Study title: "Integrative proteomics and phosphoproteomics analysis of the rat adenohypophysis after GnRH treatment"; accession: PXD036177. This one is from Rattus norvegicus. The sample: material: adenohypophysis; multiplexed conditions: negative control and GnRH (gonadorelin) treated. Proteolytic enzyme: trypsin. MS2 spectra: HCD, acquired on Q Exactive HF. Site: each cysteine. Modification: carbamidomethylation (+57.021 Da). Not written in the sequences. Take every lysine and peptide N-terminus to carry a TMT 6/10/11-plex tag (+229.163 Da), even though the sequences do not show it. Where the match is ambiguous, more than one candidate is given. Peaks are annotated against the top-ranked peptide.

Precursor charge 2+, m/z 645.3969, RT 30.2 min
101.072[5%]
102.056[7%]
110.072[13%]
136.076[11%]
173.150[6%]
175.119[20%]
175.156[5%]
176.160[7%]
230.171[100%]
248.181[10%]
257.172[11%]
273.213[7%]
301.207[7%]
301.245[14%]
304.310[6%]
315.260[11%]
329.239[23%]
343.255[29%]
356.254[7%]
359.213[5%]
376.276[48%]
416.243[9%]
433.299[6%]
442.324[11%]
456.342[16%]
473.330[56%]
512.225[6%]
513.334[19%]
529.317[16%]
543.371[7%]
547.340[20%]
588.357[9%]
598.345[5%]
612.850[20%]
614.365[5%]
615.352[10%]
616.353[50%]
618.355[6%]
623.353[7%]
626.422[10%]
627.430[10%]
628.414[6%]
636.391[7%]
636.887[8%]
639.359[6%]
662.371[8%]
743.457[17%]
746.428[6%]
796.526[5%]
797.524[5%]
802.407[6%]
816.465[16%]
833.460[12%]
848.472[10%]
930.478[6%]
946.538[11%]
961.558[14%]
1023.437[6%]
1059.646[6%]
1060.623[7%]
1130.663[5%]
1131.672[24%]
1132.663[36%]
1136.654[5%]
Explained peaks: y1 at 376.276, y3 at 547.340, y4 at 662.371, y6 at 848.472, y7 at 961.558, b1 at 329.239, b2 at 442.324, b5 at 743.457, a1 at 301.245, p-H2O 2+ at 636.391, p-NH3 2+ at 636.887, intact tag at 230.171
Sequence: VLSVDGNK (confidence 0.98)
Modifications: only the fixed ones | Elemental formula: C51[13C]8H102N12[15N]2O17 | Monoisotopic mass: 1288.7756 Da | Error: +2.8 ppm | Bond coverage: 5 of 7 | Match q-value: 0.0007 | Source protein: Transcription elongation factor SPT5 (Supt5h, A0A8I5ZR84) | Observed mass: 1288.779 Da | Residues the ladder does not order: S3-V4, G6-N7